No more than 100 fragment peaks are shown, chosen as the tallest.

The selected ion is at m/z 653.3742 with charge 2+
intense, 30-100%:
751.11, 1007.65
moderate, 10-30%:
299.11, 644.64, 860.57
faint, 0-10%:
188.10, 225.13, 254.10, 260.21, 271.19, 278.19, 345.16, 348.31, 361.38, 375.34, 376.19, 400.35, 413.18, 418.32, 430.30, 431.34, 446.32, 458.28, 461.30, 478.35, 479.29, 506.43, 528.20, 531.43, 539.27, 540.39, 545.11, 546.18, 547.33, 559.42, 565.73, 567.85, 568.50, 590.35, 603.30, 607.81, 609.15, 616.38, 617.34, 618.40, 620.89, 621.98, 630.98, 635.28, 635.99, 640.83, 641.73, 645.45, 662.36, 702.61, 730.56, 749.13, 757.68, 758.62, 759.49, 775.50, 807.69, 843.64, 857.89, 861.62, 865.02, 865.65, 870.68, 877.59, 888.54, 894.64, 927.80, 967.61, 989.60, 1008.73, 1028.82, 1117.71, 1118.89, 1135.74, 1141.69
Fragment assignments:
* 299.11 = b2
* 446.32 = b3
* 531.43 = y5
* 547.33 = b4
* 559.42 = y10-H2O++
* 568.50 = y10++
* 662.36 = b5
* 759.49 = y7
* 775.50 = b6
* 860.57 = y8
* 861.62 = y8 M+1
* 888.54 = b7
* 989.60 = y9-H2O
* 1007.65 = y9
* 1008.73 = y9 M+1
* 1135.74 = y10
Possible sequences:
1. (+57.02)-LQFTDILGTIK - more likely than not, 80%

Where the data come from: Source species: Bacillus subtilis subsp. subtilis str. 168. Recorded for this sample: strain: 168 trp+; material: cells; extract: trypsin digest; method: LTQ Orbitrap Elite, CID. Cleaved with trypsin. Peptides were fragmented with CID. Fragment m/z values are accurate only to about 0.5.